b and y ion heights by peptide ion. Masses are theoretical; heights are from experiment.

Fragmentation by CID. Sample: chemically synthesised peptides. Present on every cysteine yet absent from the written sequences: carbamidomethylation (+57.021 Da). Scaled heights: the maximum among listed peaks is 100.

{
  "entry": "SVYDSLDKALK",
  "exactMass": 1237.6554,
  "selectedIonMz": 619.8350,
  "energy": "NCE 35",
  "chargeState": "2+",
  "mz": [187.11, 260.20, 331.23, 350.17, 387.74, 445.25, 459.33, 465.20, 526.78, 552.23, 574.36, 576.32, 665.31, 687.44, 774.47, 780.34, 889.50, 908.44, 979.47, 1052.56, 1092.56],
  "h": [3, 2, 5, 2, 6, 3, 21, 2, 100, 2, 6, 6, 2, 7, 24, 9, 20, 1, 7, 33, 13],
  "annotation": ["b2", "y2", "y3", "b3", "y7^2+", "y8^2+", "y4", "b4", "y9^2+", "b5", "y5", "y10^2+", "b6", "y6", "y7", "b7", "y8", "b8", "b9", "y9", "b10"]
}

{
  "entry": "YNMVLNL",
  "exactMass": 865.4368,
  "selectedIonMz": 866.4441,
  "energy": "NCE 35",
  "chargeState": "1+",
  "mz": [246.14, 278.11, 359.23, 409.15, 458.30, 508.22, 589.34, 621.31, 703.38, 735.35],
  "h": [2, 19, 5, 32, 26, 66, 12, 100, 2, 82],
  "annotation": ["y2", "b2", "y3", "b3", "y4", "b4", "y5", "b5", "y6", "b6"]
}

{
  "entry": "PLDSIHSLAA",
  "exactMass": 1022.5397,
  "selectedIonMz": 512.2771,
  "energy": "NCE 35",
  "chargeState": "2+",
  "mz": [161.09, 211.14, 326.17, 332.18, 361.21, 375.69, 413.20, 432.23, 463.75, 467.75, 498.27, 526.29, 611.35, 663.35, 698.38, 750.38, 813.41, 863.46, 926.49, 934.50],
  "h": [3, 5, 12, 1, 2, 7, 4, 34, 2, 100, 12, 1, 2, 9, 3, 2, 20, 14, 5, 3],
  "annotation": ["y2", "b2", "b3", "b6^2+", "y4", "b7^2+", "b4", "b8^2+", "y9^2+", "b9^2+", "y5", "b5", "y6", "b6", "y7", "b7", "y8", "b8", "y9", "b9"]
}